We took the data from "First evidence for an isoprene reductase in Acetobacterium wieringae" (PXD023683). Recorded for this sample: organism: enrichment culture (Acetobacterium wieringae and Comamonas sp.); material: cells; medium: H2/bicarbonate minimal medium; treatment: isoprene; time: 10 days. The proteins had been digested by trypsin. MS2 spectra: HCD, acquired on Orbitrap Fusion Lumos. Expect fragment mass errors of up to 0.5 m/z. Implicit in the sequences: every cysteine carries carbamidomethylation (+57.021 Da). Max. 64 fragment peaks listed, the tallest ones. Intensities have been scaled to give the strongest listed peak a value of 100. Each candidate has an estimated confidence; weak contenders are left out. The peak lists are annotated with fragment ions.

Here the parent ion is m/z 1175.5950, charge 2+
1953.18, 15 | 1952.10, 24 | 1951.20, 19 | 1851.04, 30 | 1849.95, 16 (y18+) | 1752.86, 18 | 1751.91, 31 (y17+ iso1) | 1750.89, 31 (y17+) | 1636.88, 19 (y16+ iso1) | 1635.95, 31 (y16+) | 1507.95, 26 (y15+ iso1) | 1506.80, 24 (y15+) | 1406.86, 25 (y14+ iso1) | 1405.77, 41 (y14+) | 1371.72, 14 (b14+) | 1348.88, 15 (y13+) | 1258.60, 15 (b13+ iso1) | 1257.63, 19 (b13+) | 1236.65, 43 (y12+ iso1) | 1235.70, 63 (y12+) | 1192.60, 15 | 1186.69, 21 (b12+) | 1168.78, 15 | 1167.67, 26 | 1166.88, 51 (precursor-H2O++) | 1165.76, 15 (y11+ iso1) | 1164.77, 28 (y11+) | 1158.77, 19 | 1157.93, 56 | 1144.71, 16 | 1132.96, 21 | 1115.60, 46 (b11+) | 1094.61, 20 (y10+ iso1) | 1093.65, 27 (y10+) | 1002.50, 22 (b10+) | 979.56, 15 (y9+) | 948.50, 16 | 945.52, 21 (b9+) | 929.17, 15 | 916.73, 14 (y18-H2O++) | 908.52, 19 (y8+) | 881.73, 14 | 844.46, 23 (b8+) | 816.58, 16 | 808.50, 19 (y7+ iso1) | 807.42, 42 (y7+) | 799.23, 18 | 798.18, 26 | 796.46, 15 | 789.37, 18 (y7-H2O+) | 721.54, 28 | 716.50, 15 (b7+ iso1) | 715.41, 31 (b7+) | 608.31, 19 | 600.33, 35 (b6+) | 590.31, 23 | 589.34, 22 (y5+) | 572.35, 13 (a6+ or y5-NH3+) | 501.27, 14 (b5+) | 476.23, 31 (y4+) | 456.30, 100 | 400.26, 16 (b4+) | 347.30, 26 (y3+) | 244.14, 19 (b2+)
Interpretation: KDGVTVDETGIAANATSMLESLK [0.99]
PTMs: none | Elemental formula: C98H168N26O38S | Monoisotopic mass: 2349.1734 Da | Matched intensity: 65% | Bond coverage: 17 of 22 | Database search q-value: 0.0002